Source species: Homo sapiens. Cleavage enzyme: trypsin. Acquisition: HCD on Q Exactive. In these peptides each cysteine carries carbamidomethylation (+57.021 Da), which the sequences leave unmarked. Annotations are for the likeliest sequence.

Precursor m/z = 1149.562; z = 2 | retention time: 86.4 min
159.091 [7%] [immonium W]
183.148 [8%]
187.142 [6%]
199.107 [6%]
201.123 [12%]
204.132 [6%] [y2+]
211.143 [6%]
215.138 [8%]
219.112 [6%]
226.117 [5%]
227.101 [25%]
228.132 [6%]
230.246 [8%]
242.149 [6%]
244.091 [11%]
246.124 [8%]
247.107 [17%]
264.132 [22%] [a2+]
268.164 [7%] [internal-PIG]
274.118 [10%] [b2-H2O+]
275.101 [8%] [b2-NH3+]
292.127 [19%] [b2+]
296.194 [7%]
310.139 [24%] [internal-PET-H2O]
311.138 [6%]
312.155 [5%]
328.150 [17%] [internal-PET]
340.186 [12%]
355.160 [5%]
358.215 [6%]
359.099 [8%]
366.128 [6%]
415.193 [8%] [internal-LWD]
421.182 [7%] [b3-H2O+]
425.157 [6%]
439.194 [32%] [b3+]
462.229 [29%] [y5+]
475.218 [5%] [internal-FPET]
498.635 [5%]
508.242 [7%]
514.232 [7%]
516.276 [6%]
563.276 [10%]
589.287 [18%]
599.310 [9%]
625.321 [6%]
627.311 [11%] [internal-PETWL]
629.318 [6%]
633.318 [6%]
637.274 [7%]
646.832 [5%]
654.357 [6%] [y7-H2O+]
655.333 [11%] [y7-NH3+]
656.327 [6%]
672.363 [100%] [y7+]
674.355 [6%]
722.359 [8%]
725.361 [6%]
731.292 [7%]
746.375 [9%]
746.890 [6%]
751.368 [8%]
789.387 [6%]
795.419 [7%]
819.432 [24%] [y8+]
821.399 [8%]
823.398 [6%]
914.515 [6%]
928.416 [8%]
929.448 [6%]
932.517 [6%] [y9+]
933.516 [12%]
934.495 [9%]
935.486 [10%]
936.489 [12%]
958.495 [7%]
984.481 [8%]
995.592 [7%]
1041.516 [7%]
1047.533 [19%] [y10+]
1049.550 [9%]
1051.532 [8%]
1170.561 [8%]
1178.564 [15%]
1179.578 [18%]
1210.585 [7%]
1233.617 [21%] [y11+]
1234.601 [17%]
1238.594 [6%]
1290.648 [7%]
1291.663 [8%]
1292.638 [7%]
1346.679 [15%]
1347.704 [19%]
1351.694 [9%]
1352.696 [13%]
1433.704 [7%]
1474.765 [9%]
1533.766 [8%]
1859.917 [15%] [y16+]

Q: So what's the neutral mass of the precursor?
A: (m/z − 1.00728) × 2 = 2297.109 Da.

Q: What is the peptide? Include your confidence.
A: QYFPETWLWDLFPIGNSGK, secure, 98%

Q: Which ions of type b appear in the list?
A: b2 and b3.

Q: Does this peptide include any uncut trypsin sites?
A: There are none.